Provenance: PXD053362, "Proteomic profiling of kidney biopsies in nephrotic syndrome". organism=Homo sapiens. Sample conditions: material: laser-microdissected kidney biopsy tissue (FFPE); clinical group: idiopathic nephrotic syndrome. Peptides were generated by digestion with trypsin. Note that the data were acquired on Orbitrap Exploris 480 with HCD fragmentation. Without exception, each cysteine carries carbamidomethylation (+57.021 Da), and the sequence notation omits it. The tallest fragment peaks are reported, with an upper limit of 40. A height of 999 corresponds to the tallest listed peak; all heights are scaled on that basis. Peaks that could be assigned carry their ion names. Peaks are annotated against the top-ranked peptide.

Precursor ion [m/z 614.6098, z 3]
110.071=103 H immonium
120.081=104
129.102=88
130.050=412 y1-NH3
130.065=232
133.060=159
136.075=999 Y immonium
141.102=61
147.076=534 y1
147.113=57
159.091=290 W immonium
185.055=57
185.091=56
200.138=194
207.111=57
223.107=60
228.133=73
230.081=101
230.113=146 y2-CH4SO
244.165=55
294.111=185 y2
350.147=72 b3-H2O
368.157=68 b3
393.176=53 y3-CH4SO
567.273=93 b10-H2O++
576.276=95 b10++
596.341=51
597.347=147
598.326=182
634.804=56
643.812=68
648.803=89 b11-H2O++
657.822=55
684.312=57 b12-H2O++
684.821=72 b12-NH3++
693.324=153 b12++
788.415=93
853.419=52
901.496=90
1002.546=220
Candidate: ETHKPLGDWSYAYM(ox)Q 0.90
Modifications: oxidation on M14
Formula: C83H116N20O26S
Mass error: -0.8 ppm
Explained intensity: 59%
Cleavages seen: 5 of 14
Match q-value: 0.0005
Source protein: Delta-1-pyrroline-5-carboxylate dehydrogenase, mitochondrial (ALDH4A1, P30038)
Species: Homo sapiens
Precursor neutral mass: 1840.808 Da
Residues whose order the peaks leave open: E1-H3, K4-S10, Y11-A12